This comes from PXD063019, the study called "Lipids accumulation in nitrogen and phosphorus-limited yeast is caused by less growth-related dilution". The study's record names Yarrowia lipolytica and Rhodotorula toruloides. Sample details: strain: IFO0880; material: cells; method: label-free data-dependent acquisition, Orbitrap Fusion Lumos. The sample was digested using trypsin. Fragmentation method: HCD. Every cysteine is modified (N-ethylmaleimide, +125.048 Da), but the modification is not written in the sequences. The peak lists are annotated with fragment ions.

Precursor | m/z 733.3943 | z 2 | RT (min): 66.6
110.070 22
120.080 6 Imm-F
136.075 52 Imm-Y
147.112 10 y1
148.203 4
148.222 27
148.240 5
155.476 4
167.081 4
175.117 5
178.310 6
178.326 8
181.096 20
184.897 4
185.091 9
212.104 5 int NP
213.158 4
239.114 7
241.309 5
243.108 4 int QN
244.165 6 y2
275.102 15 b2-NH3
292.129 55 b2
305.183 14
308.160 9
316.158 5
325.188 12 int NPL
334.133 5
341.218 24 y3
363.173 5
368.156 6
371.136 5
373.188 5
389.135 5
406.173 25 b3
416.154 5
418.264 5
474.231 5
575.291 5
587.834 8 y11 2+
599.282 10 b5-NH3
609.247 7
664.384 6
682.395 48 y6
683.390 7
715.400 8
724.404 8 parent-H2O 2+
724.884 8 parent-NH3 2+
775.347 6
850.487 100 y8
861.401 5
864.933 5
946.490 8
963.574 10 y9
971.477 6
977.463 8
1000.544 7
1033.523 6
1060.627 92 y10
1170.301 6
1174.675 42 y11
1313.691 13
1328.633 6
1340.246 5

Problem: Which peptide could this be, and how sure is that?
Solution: YQNPLPAPPFPPK
Estimated confidence: 99%

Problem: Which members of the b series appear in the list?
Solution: b2 and b3.

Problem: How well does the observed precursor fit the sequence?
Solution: With a calculated m/z of 733.3955, the error comes to -1.7 ppm.

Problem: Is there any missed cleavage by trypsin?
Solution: No missed cleavages.

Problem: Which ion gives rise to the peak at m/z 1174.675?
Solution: m/z 1174.675 is y11: the last 11 residues (NPLPAPPFPPK), charge 1+.